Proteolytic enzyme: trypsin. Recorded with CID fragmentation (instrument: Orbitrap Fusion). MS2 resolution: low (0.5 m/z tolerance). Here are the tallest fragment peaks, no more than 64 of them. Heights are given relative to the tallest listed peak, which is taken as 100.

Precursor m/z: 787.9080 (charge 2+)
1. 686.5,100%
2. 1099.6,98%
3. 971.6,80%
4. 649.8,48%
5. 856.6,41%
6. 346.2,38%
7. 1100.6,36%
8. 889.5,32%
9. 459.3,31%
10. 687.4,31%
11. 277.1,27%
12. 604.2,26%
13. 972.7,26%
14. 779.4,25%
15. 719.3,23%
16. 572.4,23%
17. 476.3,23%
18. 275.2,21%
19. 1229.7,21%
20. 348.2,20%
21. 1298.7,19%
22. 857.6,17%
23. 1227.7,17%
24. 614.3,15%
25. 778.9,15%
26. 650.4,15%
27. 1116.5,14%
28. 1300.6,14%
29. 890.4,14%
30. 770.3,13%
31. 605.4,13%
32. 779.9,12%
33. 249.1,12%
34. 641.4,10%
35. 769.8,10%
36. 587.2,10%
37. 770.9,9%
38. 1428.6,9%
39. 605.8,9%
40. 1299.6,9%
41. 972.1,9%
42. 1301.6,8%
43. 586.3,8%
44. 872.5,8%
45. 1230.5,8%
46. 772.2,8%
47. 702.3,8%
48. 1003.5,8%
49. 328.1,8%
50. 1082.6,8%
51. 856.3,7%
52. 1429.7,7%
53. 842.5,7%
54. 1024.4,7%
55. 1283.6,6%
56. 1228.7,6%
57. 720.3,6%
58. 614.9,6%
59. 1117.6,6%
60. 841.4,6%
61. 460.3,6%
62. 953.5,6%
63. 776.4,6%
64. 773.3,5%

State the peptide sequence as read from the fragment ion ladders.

A precursor at m/z 787.9080 with charge 2+ means a neutral mass of 1573.801 Da.

The y series is read from the C-terminus and starts from water plus a proton (19.018):
y ion 275.2: +256.2 = perhaps K/Q + K/Q
y ion 346.2: +71.0 = A
y ion 459.3: +113.1 = L/I
y ion 572.4: +113.1 = L/I
y ion 686.5: +114.1 = N
y ion 856.6: +170.1 = a gap (could be A + V, or G + L/I, in either order)
y ion 971.6: +115.0 = D
y ion 1099.6: +128.0 = K/Q
y ion 1227.7: +128.1 = K/Q
y ion 1298.7: +71.0 = A
MH+ minus the last y ion: 276.1 = a gap (could be E + F, or E + M(+15.99), or L/I + Y, in either order)

b ladder, starting at 1.007 for a proton, read from the N-terminus:
b2 277.1: +276.1 = a gap (could be E + F, or E + M(+15.99), or L/I + Y, in either order)
b3 348.2: +71.1 = A
b4 476.3: +128.1 = K/Q
b5 604.2: +127.9 = K/Q
b6 719.3: +115.1 = D
b8 889.5: +170.2 = a gap (could be A + V, or G + L/I, in either order)
b9 1003.5: +114.0 = N
b10 1116.5: +113.0 = L/I
b11 1229.7: +113.2 = L/I
b12 1300.6: +70.9 = A
b ion 1428.6: +128.0 = a gap (could be K/Q, or A + G, in either order)
The gap from the last b ion to the whole peptide (MH+, less water) is 128.2, which corresponds to K/Q

What the steps support is <276.1>A(K/Q)(K/Q)D<170.2>NLLA<128.0>(K/Q); they leave the rest open. Mass does not tell L from I, so L stands for either.

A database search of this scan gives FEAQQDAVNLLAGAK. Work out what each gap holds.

- FE: calculated 276.111, observed 276.1
- AV: calculated 170.106, observed 170.2
- GA: calculated 128.059, observed 128.0
Its calculated mass is 1573.810 Da, and the precursor gives 1573.801.

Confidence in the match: 99%
Peak labels: 249.1 a(2); 275.2 y(3); 277.1 b(2); 328.1 y(4)-H2O; 346.2 y(4); 348.2 b(3); 459.3 y(5); 460.3 y(5) iso1; 476.3 b(4); 572.4 y(6); 586.3 b(5)-H2O; 587.2 b(5)-NH3; 604.2 b(5); 605.4 b(5) iso1; 614.3 y(12)++; 649.8 y(13)++; 686.5 y(7); 687.4 y(7) iso1; 702.3 b(6)-NH3; 719.3 b(6); 720.3 b(6) iso1; 772.2 b(7)-H2O; 778.9 precursor-H2O++; 856.6 y(9); 857.6 y(9) iso1; 872.5 b(8)-NH3; 889.5 b(8); 890.4 b(8) iso1; 953.5 y(10)-H2O; 971.6 y(10); 1003.5 b(9); 1082.6 y(11)-NH3; 1099.6 y(11); 1100.6 y(11) iso1; 1116.5 b(10); 1117.6 b(10) iso1; 1227.7 y(12); 1228.7 y(12) iso1; 1229.7 b(11); 1230.5 b(11) iso1; 1283.6 b(12)-NH3; 1298.7 y(13); 1299.6 y(13) iso1; 1300.6 b(12); 1301.6 b(12) iso1; 1428.6 b(14); 1429.7 b(14) iso1